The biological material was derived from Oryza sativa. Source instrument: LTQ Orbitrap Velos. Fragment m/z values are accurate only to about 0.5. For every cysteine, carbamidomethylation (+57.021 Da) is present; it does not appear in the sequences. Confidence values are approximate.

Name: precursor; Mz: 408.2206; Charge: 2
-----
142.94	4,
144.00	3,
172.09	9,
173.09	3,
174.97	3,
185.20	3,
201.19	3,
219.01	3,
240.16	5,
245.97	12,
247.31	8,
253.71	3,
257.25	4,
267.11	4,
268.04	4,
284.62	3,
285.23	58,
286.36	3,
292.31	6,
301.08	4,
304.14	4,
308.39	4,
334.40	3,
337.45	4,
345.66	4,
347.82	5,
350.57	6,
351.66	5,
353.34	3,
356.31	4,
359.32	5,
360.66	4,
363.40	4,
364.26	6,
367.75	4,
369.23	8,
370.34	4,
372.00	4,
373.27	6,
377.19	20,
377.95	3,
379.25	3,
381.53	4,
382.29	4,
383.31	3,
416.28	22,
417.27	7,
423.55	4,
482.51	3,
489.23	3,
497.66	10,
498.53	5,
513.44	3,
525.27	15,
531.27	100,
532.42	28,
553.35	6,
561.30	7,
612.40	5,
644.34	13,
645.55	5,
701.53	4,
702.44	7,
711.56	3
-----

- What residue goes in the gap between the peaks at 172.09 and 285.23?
  The gap comes to 113.14. The residue that fits is leucine or isoleucine (L/I), residue mass 113.08.

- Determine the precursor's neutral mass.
  By the relation M = (m/z − 1.00728) × 2, M is 814.427 Da.

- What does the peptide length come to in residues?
  7 residues in total.

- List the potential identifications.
  GNIDK(ac)AR (99%)

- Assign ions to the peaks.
  y2 at 245.97, y3 at 416.28, y4 at 531.27, y5 at 644.34, b2 at 172.09, b3 at 285.23, b3-H2O at 267.11, b3-NH3 at 268.04, b5-NH3 at 553.35, y3 13C at 417.27, y4 13C at 532.42